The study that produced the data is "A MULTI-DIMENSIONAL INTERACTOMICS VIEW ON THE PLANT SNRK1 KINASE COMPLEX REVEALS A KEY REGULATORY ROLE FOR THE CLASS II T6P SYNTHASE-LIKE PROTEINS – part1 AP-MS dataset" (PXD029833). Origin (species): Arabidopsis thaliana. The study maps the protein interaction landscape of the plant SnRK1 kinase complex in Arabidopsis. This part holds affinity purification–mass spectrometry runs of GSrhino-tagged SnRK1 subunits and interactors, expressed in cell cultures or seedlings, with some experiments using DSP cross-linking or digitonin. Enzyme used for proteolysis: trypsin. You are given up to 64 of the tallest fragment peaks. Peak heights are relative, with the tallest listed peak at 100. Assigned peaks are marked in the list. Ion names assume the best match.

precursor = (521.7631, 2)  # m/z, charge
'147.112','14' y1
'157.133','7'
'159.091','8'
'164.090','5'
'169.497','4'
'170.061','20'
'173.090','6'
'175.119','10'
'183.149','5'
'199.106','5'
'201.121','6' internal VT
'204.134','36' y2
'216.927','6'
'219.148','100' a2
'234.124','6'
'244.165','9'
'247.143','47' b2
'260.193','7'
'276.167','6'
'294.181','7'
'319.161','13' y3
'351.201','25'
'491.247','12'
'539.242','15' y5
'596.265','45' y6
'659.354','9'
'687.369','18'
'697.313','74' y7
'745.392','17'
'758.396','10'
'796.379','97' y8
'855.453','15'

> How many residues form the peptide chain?
The peptide is 10 residues long.

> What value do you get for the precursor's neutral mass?
Take the m/z, subtract 1.00728, multiply what remains by 2, and you get 1041.512 Da.

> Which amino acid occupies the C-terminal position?
K = lysine.

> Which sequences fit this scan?
FVVTGGYDGK (confidence 0.99)

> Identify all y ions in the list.
y1, y2, y3, y5, y6, y7 and y8.